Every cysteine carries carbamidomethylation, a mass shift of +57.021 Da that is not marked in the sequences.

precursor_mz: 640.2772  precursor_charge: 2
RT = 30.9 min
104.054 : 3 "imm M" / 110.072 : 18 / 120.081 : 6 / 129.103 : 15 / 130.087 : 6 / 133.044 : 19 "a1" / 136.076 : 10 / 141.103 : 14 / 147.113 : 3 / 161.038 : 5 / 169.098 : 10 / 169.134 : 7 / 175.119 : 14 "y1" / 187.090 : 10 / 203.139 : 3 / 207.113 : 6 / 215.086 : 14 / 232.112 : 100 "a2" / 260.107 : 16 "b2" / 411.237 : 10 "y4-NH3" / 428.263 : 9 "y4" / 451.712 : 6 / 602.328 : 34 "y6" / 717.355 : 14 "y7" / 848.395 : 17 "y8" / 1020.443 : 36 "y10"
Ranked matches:
1) CVGDMDSSPGVR - almost certain, 99%
Chemical formula: C49H82N16O20S2
Calculated monoisotopic mass: 1278.5333 Da
Mass error: +5.1 ppm
Matched intensity: 67%
Bonds covered: 6 of 11
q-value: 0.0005
Neutral mass: 1278.540 Da
Termini: one end was not made by the enzyme
Residues whose order the peaks leave open: C1-V2, G3-D4, P9-V11

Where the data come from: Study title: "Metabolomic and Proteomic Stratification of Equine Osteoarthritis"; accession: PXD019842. The sample was sourced from Equus caballus. Conditions of this sample: material: synovial fluid; extract: ProteoMiner depleted. Digested with trypsin. Measurements were performed with Q Exactive as the instrument.